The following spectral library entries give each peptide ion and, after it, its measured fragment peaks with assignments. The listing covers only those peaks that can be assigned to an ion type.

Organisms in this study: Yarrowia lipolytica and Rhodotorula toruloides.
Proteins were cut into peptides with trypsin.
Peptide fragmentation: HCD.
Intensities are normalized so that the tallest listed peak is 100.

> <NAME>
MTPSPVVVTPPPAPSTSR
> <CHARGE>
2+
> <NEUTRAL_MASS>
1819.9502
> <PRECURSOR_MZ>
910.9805
|| mass/charge || abundance || Ion ||
|| 1010.525 || 100 || y10 ||
|| 1109.593 || 71 || y11 ||
|| 1404.784 || 39 || y14 ||
|| 1208.662 || 35 || y12 ||
|| 381.212 || 25 || int PSPV ||
|| 794.938 || 25 || y16 2+ ||
|| 480.280 || 20 || int PSPVV ||
|| 812.425 || 19 || y8 ||
|| 296.195 || 19 || int PVV ||
|| 579.349 || 18 || int PSPVVV ||
|| 702.893 || 11 || y14 2+ ||
|| 496.312 || 11 || int PVVVT ||
|| 395.263 || 11 || int PVVV ||
|| 185.091 || 11 || int PS ||
|| 197.127 || 10 || int PV ||
|| 811.437 || 9 || b8 ||
|| 712.371 || 9 || b7 ||
|| 894.475 || 8 || b9-H2O ||
|| 694.358 || 8 || b7-H2O ||
|| 1307.730 || 8 || y13 ||
|| 547.282 || 7 || y5 ||
|| 1588.865 || 7 || y16 ||
|| 455.241 || 7 || y9 2+ ||
|| 793.425 || 7 || b8-H2O ||
|| 1491.811 || 6 || y15 ||
|| 785.930 || 6 || y16-H2O 2+ ||
|| 169.132 || 6 || int PV-CO ||
|| 264.132 || 5 || int PSP-H2O ||
|| 715.373 || 5 || y7 ||
|| 233.094 || 4 || b2 ||
|| 845.450 || 4 || y17 2+ ||
|| 901.974 || 4 || precursor-H2O 2+ ||
|| 613.302 || 4 || b6 ||
|| 363.200 || 4 || y3 ||
|| 595.290 || 3 || b6-H2O ||
|| 399.168 || 3 || b4-H2O ||
|| 892.452 || 3 || y9-NH3 ||
|| 205.099 || 3 || a2 ||
|| 312.137 || 3 || b3-H2O ||
|| 417.178 || 3 || b4 ||
|| 383.229 || 3 || int SPVV ||
|| 795.403 || 3 || y8-NH3 ||
|| 157.096 || 3 || int PS-CO ||
|| 397.245 || 2 || int VVTP ||
|| 330.144 || 2 || b3 ||
|| 693.888 || 2 || y14-H2O 2+ ||
|| 167.081 || 2 || int PS-H2O ||
|| 282.146 || 2 || int PSP ||
|| 684.377 || 2 || a7 ||
|| 891.462 || 2 || y9-H2O ||
|| 505.764 || 2 || y10 2+ ||
|| 286.140 || 1 || int TPS ||
|| 175.118 || 1 || y1 ||
|| 266.150 || 1 || int PPA ||
|| 268.128 || 1 || int TPS-H2O ||
$$$$
Estimated confidence: very strong

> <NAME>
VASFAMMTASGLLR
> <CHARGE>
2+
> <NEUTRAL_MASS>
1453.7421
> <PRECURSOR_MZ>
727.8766
|| mass/charge || abundance || Ion ||
|| 979.506 || 100 || y9 ||
|| 848.465 || 78 || y8 ||
|| 1050.542 || 73 || y10 ||
|| 717.425 || 65 || y7 ||
|| 1284.648 || 30 || y12 ||
|| 616.376 || 27 || y6 ||
|| 1197.613 || 19 || y11 ||
|| 545.339 || 18 || y5 ||
|| 258.143 || 18 || b3 ||
|| 377.179 || 16 || int ASFA ||
|| 171.111 || 16 || b2 ||
|| 306.142 || 15 || int ASF ||
|| 207.111 || 12 || int SF-CO ||
|| 143.116 || 12 || a2 ||
|| 718.870 || 10 || precursor-H2O 2+ ||
|| 288.132 || 10 || int ASF-H2O ||
|| 476.248 || 10 || b5 ||
|| 458.308 || 10 || y4 ||
|| 387.201 || 9 || b4-H2O ||
|| 240.132 || 9 || b3-H2O ||
|| 120.079 || 8 || imm F ||
|| 235.106 || 8 || int SF ||
|| 175.117 || 7 || y1 ||
|| 458.237 || 7 || b5-H2O ||
|| 448.254 || 7 || a5 ||
|| 607.288 || 7 || b6 ||
|| 633.817 || 6 || y12-H2O 2+ ||
|| 589.278 || 6 || b6-H2O ||
|| 288.201 || 5 || y2 ||
|| 437.183 || 5 || int SFAM ||
|| 1355.675 || 4 || y13 ||
|| 961.487 || 4 || y9-H2O ||
|| 405.210 || 4 || b4 ||
|| 377.219 || 4 || a4 ||
|| 830.460 || 4 || y8-H2O ||
|| 350.151 || 3 || int FAM ||
|| 699.418 || 3 || y7-H2O ||
|| 1032.528 || 2 || y10-H2O ||
|| 821.369 || 2 || b8-H2O ||
|| 738.319 || 2 || b7 ||
|| 219.111 || 2 || int FA ||
|| 159.075 || 2 || int AS ||
|| 642.822 || 2 || y12 2+ ||
$$$$
Estimated confidence: very strong

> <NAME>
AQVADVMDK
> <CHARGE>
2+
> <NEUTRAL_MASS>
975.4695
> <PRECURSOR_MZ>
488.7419
|| mass/charge || abundance || Ion ||
|| 777.380 || 100 || y7 ||
|| 200.103 || 57 || b2 ||
|| 678.313 || 50 || y6 ||
|| 183.076 || 28 || b2-NH3 ||
|| 888.412 || 17 || y8-NH3 ||
|| 444.219 || 12 || y8-H2O 2+ ||
|| 393.181 || 12 || y3 ||
|| 492.249 || 12 || y4 ||
|| 607.276 || 12 || y5 ||
|| 262.140 || 8 || y2 ||
|| 299.172 || 8 || b3 ||
|| 286.140 || 6 || int VAD ||
|| 480.230 || 3 || precursor-NH3 2+ ||
|| 385.209 || 3 || int VADV ||
|| 147.113 || 3 || y1 ||
|| 172.108 || 2 || a2 ||
|| 417.181 || 2 || int ADVM ||
|| 129.102 || 2 || y1-H2O ||
|| 282.145 || 2 || b3-NH3 ||
|| 346.143 || 1 || int DVM ||
|| 453.225 || 1 || y8 2+ ||
|| 130.086 || 1 || y1-NH3 ||
$$$$
Estimated confidence: very strong

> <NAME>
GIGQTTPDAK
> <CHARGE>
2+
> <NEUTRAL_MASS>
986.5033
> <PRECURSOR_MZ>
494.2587
|| mass/charge || abundance || Ion ||
|| 817.404 || 100 || y8 ||
|| 143.117 || 86 || a2 ||
|| 632.324 || 49 || y6 ||
|| 430.229 || 31 || y4 ||
|| 171.112 || 23 || b2 ||
|| 218.149 || 22 || y2 ||
|| 531.277 || 15 || y5 ||
|| 400.201 || 12 || y8-H2O 2+ ||
|| 186.086 || 9 || int GQ ||
|| 800.378 || 9 || y8-NH3 ||
|| 799.394 || 7 || y8-H2O ||
|| 760.381 || 6 || y7 ||
|| 371.690 || 5 || y7-H2O 2+ ||
|| 228.133 || 5 || b3 ||
|| 400.692 || 5 || y8-NH3 2+ ||
|| 743.358 || 4 || y7-NH3 ||
|| 147.112 || 4 || y1 ||
|| 412.218 || 3 || y4-H2O ||
|| 614.315 || 3 || y6-H2O ||
|| 129.102 || 2 || y1-H2O ||
|| 457.236 || 2 || b5 ||
|| 465.746 || 2 || y9 2+ ||
|| 380.694 || 2 || y7 2+ ||
|| 409.204 || 2 || y8 2+ ||
|| 199.107 || 2 || int TP ||
|| 540.273 || 2 || b6-H2O ||
|| 333.176 || 2 || y3 ||
|| 213.087 || 2 || int PD ||
|| 356.193 || 2 || b4 ||
|| 284.123 || 2 || int PDA ||
|| 287.135 || 2 || int GQT ||
|| 200.139 || 2 || a3 ||
|| 742.372 || 2 || y7-H2O ||
|| 752.358 || 1 || b8-H2O ||
|| 513.265 || 1 || y5-H2O ||
|| 269.124 || 1 || int GQT-H2O ||
|| 328.198 || 1 || a4 ||
|| 770.370 || 1 || b8 ||
|| 130.086 || 1 || y1-NH3 ||
$$$$
Estimated confidence: very strong

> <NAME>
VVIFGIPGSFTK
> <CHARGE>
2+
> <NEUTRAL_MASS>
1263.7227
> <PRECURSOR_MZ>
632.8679
|| mass/charge || abundance || Ion ||
|| 636.335 || 100 || y6 ||
|| 953.508 || 79 || y9 ||
|| 806.440 || 61 || y8 ||
|| 1066.591 || 53 || y10 ||
|| 199.144 || 50 || b2 ||
|| 171.149 || 37 || a2 ||
|| 312.228 || 19 || b3 ||
|| 233.165 || 12 || int IF-CO ||
|| 318.181 || 11 || int IFG ||
|| 749.419 || 9 || y7 ||
|| 516.318 || 8 || b5 ||
|| 261.160 || 8 || int IF ||
|| 417.250 || 5 || int VIFG ||
|| 618.325 || 4 || y6-H2O ||
|| 533.800 || 4 || y10 2+ ||
|| 629.402 || 3 || b6 ||
|| 431.264 || 3 || int IFGI ||
|| 120.080 || 3 || imm F ||
|| 185.164 || 3 || int VI-CO ||
|| 488.323 || 2 || a5 ||
|| 459.296 || 2 || b4 ||
|| 601.407 || 2 || a6 ||
|| 1165.659 || 2 || y11 ||
|| 213.159 || 2 || int VI ||
|| 490.229 || 2 || int PGSFT ||
|| 248.160 || 2 || y2 ||
|| 395.229 || 2 || y3 ||
|| 360.229 || 2 || int VIF ||
|| 539.283 || 2 || y5 ||
|| 935.497 || 2 || y9-H2O ||
|| 477.259 || 2 || y9 2+ ||
|| 389.183 || 2 || int PGSF ||
|| 482.259 || 1 || y4 ||
$$$$
Estimated confidence: very strong

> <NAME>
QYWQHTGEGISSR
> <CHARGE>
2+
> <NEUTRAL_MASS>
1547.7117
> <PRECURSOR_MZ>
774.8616
|| mass/charge || abundance || Ion ||
|| 766.354 || 100 || precursor-NH3 2+ ||
|| 765.860 || 92 || precursor-H2O 2+ ||
|| 943.463 || 49 || y9 ||
|| 806.405 || 33 || y8 ||
|| 629.305 || 24 || y11 2+ ||
|| 705.352 || 19 || y7 ||
|| 1257.590 || 19 || y11 ||
|| 1071.508 || 15 || y10 ||
|| 519.294 || 12 || y5 ||
|| 472.236 || 11 || y9 2+ ||
|| 478.207 || 9 || b3 ||
|| 264.134 || 9 || a2 ||
|| 159.091 || 9 || imm W ||
$$$$
Estimated confidence: very strong